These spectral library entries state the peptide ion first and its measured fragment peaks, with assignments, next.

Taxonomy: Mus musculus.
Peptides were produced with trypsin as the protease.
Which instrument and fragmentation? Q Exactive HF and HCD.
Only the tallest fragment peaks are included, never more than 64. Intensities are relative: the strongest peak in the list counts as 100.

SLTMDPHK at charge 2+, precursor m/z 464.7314
101.0712|9
102.0554|23
110.0717|48 (imm(H))
115.0871|7
120.0807|9
129.1026|69 (y1-H2O)
130.0864|55 (y1-NH3)
136.0758|30
143.1184|6
147.1131|52 (y1)
155.0821|6
159.0766|5
173.1286|100 (a2)
190.4968|5
201.1231|30 (b2)
213.0867|6 (int(DP))
214.7009|18
226.1200|6
235.1193|25 (int(PH))
241.0827|7
279.6786|6
284.1724|5 (y2)
290.9572|4
302.1679|5 (b3)
360.0293|7
361.0245|43
381.2260|51 (y3)
392.2241|8
401.2330|42
431.0885|24
445.7550|5
448.4207|5
448.5906|5
451.2600|18
455.7236|10 (p-H2O++)
473.2579|6
478.2607|8
483.2693|5
487.0711|7
487.4664|6
492.4623|8
495.6721|7
496.0752|9
503.2826|5
512.4864|7
512.6804|5
512.8895|9
514.6804|6
515.2880|5
517.8879|8
518.0886|21
518.2897|8
521.4913|19
521.6921|17
541.0498|7
593.0727|6
599.3251|6
610.8273|8
615.3369|9
615.5898|6
619.3409|7
627.2928|17 (y5)
713.3296|5
728.3401|44 (y6)
Assignment confidence: 95%

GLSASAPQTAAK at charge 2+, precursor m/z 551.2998
101.0717|12 (imm(Q))
102.0556|15
110.0716|50
129.1024|40 (y1-H2O)
130.0866|18 (y1-NH3)
131.0817|21 (int(SA-CO))
136.0759|38
143.1179|100 (a2)
147.1128|26 (y1)
157.0970|4
159.0765|26 (int(SA))
171.1129|52 (b2)
213.6749|10
213.6976|9
217.0811|5
226.1192|12 (int(PQ))
226.1558|15
233.0923|5
240.1345|30 (b3-H2O)
258.1459|19 (b3)
283.1777|12
299.1358|5
308.1779|13 (y6++)
311.1714|17 (b4-H2O)
359.1932|13 (int(LSAS))
390.2370|4 (y4)
398.2033|6 (b5-H2O)
412.7232|13
426.7234|10
443.7408|4
457.2445|10 (y10-H2O++)
475.5143|5
475.7622|9
518.7667|6
519.0136|5
525.6646|8
525.8663|5
526.0663|5
526.2642|5
542.2878|10 (p-H2O++)
542.7792|5 (p-NH3++)
544.6160|5
584.3384|10
609.3077|10
615.3467|97 (y6)
625.3415|12
627.3119|5
643.3529|24
645.3235|30
686.3849|29 (y7)
687.3766|13
715.3791|17
716.8698|5
728.4423|5
730.3682|5
756.4304|11
769.4188|10
773.4157|76 (y8)
831.3923|17
832.3853|9
844.4504|24 (y9)
852.4351|12
880.4597|4
931.4811|54 (y10)
Assignment confidence: 99%